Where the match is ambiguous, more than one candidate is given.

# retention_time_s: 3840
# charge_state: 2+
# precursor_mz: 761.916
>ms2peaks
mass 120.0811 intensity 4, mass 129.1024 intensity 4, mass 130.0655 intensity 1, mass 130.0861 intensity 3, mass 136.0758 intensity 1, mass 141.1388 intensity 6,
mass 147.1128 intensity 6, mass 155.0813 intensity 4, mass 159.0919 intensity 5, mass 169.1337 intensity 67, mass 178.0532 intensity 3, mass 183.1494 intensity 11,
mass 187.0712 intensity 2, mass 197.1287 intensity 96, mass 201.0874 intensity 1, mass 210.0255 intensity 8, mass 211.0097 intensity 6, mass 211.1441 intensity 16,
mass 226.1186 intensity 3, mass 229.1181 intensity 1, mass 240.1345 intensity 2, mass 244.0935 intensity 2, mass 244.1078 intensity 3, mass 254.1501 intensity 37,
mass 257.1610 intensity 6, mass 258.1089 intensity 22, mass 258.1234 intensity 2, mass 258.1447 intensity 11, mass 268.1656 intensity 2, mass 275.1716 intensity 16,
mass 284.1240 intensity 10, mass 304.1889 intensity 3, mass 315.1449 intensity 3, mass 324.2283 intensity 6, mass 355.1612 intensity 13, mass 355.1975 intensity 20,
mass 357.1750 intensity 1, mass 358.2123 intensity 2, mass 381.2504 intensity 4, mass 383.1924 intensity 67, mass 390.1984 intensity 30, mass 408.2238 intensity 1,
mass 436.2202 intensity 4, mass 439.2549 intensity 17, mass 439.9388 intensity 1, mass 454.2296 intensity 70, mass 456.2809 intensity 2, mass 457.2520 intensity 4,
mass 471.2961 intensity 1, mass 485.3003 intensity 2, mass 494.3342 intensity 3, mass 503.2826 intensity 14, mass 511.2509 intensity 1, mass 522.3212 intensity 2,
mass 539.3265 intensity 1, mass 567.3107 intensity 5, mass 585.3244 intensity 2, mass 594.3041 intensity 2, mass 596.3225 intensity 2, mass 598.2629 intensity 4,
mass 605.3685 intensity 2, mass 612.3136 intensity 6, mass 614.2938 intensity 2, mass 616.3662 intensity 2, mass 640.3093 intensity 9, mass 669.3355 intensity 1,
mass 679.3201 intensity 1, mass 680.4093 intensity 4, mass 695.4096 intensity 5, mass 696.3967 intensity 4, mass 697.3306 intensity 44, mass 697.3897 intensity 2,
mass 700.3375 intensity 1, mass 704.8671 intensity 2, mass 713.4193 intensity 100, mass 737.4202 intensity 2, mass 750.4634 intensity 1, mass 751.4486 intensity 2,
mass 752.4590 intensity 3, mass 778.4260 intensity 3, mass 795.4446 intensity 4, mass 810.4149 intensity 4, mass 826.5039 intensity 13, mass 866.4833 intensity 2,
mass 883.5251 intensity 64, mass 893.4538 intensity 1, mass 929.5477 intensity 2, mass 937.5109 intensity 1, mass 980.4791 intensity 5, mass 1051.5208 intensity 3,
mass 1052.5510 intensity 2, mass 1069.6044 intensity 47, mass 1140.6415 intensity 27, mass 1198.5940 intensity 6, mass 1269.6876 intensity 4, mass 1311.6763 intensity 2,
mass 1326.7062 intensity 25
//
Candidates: {"[+26.0157]-VAGEAWGLPLIDQK": "90%"}
PTMs: an acetaldehyde adduct on the N-terminus; Theoretical neutral mass: 1521.8191 Da; Share of listed intensity explained: 86%; Backbone bonds with an ion: 12 of 13; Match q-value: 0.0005; Source protein: Slr1853 protein (slr1853, P73604); Position in protein: 32-45; Observed mass: 1521.817 Da; Residues whose order the peaks leave open: V1-A2
What each peak is:
ion	m/z
y1-18	129.1024
y1-17	130.0861
y1	147.1128
immonium W	159.0919
a2	169.1337
internal-LP-28	183.1494
internal-GE	187.0712
b2	197.1287
internal-EA	201.0874
internal-LP	211.1441
internal-ID	229.1181
internal-DQ	244.0935
internal-WG	244.1078
b3	254.1501
y2-18	257.1610
internal-AGE	258.1089
internal-AW	258.1234
y2-17	258.1447
internal-GLP	268.1656
y2	275.1716
internal-AWG	315.1449
internal-LPL	324.2283
a4	355.1975
internal-IDQ	357.1750
internal-GLPL	381.2504
b4	383.1924
y3	390.1984
b5-18	436.2202
internal-PLID	439.2549
b5	454.2296
y4	503.2826
internal-PLIDQ	567.3107
a6	612.3136
y5	616.3662
b6	640.3093
a7	669.3355
b7-18	679.3201
y6-18	695.4096
y6-17	696.3967
b7	697.3306
y6	713.4193
b8	810.4149
y7	826.5039
y8	883.5251
y9	1069.6044
y10	1140.6415
y11	1269.6876
y12	1326.7062

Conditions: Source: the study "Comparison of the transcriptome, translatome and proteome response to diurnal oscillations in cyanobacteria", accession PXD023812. Sample: Synechocystis sp. PCC 6803 substr. GT-I. The sample: strain: PCC 6803 substrain GT-I; material: cells; medium: BG-11; setting: turbidostat photobioreactor, artificial day-night light regime, 7% CO2. The digestion used trypsin. Fragmentation by HCD; spectra measured on Q Exactive HF.